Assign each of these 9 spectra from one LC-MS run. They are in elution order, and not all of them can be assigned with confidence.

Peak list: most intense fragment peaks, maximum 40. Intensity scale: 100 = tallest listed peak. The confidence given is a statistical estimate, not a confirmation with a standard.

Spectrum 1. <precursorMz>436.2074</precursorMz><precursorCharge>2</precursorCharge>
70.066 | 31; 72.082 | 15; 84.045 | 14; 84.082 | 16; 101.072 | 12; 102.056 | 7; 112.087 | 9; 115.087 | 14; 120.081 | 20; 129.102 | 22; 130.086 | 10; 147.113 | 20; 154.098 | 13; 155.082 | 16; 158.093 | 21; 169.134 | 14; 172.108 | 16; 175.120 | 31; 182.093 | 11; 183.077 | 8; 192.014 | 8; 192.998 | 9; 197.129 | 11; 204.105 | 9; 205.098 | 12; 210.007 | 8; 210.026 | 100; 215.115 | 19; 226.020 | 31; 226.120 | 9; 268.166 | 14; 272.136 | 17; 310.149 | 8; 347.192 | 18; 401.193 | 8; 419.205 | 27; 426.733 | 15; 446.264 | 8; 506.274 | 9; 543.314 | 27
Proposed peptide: none found
Observed mass: 870.400 Da

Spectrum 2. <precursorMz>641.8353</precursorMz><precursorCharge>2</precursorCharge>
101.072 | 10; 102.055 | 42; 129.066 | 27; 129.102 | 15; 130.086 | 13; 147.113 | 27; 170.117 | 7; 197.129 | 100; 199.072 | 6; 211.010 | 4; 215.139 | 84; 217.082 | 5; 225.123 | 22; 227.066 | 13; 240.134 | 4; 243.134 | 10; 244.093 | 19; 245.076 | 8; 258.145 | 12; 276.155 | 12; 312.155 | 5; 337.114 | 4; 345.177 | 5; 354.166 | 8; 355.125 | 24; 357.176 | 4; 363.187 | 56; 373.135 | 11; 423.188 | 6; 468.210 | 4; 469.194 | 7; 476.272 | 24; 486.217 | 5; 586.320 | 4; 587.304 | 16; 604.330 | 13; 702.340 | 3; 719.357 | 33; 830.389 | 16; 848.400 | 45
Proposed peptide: no confident match
Observed mass: 1281.656 Da

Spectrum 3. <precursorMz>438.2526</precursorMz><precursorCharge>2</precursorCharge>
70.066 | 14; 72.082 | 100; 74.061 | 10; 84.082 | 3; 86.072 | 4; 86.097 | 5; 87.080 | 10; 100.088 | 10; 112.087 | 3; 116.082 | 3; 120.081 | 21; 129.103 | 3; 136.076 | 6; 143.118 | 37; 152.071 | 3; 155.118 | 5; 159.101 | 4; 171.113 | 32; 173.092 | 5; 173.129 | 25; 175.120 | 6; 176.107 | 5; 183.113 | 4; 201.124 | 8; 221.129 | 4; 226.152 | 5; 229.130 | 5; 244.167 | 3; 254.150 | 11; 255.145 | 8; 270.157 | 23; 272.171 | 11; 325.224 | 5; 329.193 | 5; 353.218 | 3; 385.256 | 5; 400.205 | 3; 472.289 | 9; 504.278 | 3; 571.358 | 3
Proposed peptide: unassigned
Observed mass: 874.491 Da

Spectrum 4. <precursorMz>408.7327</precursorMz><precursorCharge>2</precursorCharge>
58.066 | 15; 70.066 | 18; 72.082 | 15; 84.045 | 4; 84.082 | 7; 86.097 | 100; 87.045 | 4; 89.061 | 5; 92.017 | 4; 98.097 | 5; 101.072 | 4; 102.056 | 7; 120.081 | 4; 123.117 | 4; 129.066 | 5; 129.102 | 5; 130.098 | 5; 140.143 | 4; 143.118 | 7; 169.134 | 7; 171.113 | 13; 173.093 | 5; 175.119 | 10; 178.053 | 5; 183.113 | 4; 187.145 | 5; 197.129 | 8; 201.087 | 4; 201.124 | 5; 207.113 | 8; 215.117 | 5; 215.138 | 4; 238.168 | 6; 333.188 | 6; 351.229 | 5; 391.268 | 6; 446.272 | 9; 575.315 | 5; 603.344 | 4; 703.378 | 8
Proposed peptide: VAAEVTAR [0.80] / anything else [0.20]
Observed mass: 815.451 Da
Fragment annotation:
72.082	Imm-V
171.113	b2
175.119	y1
446.272	y4
143.118	a2
102.056	Imm-E
575.315	y5
84.045	Imm-E-H2O

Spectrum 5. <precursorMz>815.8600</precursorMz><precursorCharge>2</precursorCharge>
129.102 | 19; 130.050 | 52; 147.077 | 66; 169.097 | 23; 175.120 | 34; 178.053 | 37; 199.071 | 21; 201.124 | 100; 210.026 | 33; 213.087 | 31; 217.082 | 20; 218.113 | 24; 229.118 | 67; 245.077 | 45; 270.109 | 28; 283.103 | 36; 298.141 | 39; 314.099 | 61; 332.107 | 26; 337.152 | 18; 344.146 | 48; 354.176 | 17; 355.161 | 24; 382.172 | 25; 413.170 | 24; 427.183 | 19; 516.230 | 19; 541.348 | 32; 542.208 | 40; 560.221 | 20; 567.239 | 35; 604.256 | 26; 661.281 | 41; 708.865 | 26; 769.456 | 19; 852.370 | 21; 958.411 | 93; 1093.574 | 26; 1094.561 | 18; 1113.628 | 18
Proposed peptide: DLDESLPAEGPDSSAQ [0.98]
Calculated monoisotopic mass: 1629.7006 Da; Observed mass: 1629.705 Da
Fragment annotation:
201.124	a2
958.411	y10
229.118	b2
147.077	y1
314.099	internal-DES-H2O
130.050	y1-NH3
344.146	b3
245.077	internal-DE
661.281	y7
542.208	b5-H2O
298.141	internal-PAE
567.239	internal-PAEGPD
213.087	internal-PD
270.109	internal-GPD
604.256	y6
332.107	internal-DES
218.113	y2
355.161	internal-PAEG
169.097	internal-PA
199.071	internal-ES-H2O
560.221	b5
217.082	internal-ES

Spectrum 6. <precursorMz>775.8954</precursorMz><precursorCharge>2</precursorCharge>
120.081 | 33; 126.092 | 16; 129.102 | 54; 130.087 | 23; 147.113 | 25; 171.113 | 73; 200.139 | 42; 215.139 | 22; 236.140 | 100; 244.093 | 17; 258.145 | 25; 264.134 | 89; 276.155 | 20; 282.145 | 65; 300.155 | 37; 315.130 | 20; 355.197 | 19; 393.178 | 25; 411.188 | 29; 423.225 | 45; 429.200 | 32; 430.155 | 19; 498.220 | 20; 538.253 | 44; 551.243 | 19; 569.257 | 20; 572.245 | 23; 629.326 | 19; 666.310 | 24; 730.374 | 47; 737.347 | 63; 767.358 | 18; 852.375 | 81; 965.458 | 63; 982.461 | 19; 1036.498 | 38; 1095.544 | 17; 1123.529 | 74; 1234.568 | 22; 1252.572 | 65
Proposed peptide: EIAAALNSYTAEAAR [0.60] / anything else [0.40]
Observed mass: 1549.776 Da
Fragment annotation:
215.139	a2
982.461	y9
1095.544	y10

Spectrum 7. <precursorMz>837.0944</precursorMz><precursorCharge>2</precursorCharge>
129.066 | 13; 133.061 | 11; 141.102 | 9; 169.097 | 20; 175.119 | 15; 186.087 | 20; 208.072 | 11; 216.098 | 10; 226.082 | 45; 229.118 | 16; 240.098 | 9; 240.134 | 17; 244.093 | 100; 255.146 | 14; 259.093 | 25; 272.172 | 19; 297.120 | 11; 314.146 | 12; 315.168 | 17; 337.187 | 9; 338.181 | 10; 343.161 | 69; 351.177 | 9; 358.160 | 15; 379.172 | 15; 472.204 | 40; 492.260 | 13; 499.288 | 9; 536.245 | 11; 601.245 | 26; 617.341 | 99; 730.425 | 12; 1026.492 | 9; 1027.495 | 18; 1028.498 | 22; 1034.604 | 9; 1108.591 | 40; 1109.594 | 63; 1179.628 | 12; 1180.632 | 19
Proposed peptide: no confident match
Observed mass: 1672.174 Da

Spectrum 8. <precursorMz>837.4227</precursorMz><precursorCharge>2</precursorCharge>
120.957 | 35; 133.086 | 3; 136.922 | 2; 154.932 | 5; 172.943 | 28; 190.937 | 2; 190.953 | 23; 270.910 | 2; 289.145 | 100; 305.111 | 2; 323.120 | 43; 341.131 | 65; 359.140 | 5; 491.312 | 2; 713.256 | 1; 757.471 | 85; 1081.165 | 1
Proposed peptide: unassigned
Observed mass: 1672.831 Da

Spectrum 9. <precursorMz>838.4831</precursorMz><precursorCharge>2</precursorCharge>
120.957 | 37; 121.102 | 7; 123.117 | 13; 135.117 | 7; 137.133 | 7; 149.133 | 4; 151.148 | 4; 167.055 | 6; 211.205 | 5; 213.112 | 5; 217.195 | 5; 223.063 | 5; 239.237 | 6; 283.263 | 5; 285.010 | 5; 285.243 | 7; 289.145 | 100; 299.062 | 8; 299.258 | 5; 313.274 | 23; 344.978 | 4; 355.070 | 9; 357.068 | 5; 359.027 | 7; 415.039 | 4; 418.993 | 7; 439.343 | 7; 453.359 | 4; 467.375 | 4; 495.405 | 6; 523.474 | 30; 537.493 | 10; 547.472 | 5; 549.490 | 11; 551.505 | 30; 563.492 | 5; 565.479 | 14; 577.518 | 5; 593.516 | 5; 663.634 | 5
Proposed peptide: not identified
Observed mass: 1674.952 Da

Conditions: The sample derives from Mycolicibacterium smegmatis MC2 155. For digestion, trypsin was used. Acquired on Q Exactive.